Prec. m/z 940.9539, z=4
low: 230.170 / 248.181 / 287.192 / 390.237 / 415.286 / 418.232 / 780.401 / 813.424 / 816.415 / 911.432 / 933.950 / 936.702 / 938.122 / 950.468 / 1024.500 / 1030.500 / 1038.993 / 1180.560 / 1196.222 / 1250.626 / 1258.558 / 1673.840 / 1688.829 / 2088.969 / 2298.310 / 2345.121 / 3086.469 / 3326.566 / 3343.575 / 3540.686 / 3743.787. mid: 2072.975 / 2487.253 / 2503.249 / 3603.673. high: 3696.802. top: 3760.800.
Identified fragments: {"y8": 780.40, "y10": 950.47, "y13": 1250.63, "y19++": 911.43, "y22": 2072.98, "y24": 2487.25, "y31": 3086.47, "y34": 3343.58, "b1": 287.19, "b2": 418.23, "b14": 1688.83, "y34-NH3": 3326.57, "a2": 390.24, "p-NH3++++": 936.70, "p": 3760.80, "tag ion": 230.17}
Top candidate: [TMT6plex]-GMP[Oxidation]GSP[Oxidation]GGP[Oxidation]GSDGK[TMT6plex]PGPP[Oxidation]GSQGESGRP[Oxidation]GPP[Oxidation]GPSGPR - 25%; alternatively anything else - 75%
Observed mass: 3759.786 Da

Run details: The sample comes from Homo sapiens. Experimental condition: material: esophageal biopsy; multiplexed: Barrett's esophagus, paired adjacent normal and non-Barrett's control biopsies. Proteolytic enzyme: trypsin. The mass spectrometer was Q Exactive HF-X. These are deconvoluted peaks, so an ion of higher charge, the precursor included, can appear at its 1+ m/z.